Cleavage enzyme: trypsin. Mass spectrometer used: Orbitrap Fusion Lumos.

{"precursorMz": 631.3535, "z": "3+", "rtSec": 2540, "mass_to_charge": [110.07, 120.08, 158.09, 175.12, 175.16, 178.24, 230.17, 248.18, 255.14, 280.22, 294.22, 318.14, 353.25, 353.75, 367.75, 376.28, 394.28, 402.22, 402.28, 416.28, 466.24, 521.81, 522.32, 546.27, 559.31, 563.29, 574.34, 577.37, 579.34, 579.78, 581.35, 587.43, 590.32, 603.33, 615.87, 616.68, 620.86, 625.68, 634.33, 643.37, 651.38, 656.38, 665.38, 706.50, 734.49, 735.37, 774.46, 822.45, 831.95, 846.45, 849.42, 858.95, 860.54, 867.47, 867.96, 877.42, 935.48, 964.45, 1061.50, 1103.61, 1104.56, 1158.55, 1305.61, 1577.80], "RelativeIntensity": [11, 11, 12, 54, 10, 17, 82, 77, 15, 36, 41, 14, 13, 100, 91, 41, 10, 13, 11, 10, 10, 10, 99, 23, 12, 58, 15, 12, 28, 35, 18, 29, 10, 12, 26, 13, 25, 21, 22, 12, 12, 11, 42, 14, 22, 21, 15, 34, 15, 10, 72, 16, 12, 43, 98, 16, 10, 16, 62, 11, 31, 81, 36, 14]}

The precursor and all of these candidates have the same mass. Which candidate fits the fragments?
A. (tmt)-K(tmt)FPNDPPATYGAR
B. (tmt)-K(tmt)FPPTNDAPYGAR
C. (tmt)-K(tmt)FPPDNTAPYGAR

Answer: C

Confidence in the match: secure, 99%
Ions assigned: [(175.12, "y1"), (466.24, "y4"), (563.29, "y5"), (634.33, "y6"), (735.37, "y7"), (849.42, "y8"), (964.45, "y9"), (1061.50, "y10"), (1158.55, "y11"), (579.78, "y11^2"), (1305.61, "y12"), (587.43, "b1"), (294.22, "b1^2"), (734.49, "b2"), (367.75, "b2^2"), (416.28, "b3^2"), (522.32, "b5^2"), (579.34, "b6^2"), (665.38, "b8^2"), (158.09, "y1-NH3"), (546.27, "y5-NH3"), (620.86, "b7-H2O^2"), (656.38, "b8-H2O^2"), (706.50, "a2"), (625.68, "precursor-NH3^3"), (318.14, "internal-PYG"), (120.08, "immonium F"), (230.17, "tag ion")]